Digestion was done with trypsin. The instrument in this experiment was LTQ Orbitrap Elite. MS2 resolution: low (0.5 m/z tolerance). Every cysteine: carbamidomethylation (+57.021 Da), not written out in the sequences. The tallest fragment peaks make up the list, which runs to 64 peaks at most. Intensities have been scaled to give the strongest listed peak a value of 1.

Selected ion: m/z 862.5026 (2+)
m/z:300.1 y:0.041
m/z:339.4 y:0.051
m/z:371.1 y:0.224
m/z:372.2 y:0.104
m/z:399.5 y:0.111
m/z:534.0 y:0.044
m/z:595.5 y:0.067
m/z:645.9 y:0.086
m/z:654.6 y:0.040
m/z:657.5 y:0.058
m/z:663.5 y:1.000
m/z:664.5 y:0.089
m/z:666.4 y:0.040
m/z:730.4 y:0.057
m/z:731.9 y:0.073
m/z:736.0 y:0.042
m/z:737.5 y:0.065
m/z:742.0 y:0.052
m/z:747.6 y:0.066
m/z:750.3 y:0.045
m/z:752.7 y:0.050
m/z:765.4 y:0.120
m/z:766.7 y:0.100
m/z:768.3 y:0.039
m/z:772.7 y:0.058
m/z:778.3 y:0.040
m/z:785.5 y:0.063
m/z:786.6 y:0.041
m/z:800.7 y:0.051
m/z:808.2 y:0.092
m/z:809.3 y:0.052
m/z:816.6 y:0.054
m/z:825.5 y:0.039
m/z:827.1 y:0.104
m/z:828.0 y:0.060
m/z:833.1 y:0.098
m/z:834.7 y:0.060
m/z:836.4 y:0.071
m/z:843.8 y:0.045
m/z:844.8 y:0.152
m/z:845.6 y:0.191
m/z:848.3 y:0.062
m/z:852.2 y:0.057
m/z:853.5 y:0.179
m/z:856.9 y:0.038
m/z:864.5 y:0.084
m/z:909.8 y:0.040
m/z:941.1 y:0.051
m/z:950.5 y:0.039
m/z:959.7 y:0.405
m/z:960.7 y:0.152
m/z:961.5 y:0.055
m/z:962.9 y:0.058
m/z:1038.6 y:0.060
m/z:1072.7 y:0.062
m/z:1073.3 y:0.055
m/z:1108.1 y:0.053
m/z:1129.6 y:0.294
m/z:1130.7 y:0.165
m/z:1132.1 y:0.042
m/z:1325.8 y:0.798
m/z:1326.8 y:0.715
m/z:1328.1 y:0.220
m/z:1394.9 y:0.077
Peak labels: 657.5 y7; 785.5 y9; 959.7 y11; 1072.7 y12; 1129.6 y13; 1325.8 y15; 663.5 y15²⁺; 300.1 b3; 595.5 b6; 765.4 b8; 747.6 b8-H2O; 371.1 a4; 737.5 a8; 853.5 parent-H2O²⁺; 786.6 y9 isotope; 960.7 y11 isotope; 1130.7 y13 isotope; 1326.8 y15 isotope
Putative peptide: LEGVPVGISSGAALAAAIK, high
Molecular formula: C77H134N20O24; Theoretical neutral mass: 1722.9880 Da; Precursor error: +1.5 ppm; Matched intensity: 59%; Bond coverage: 7 of 18; Neutral mass: 1722.991 Da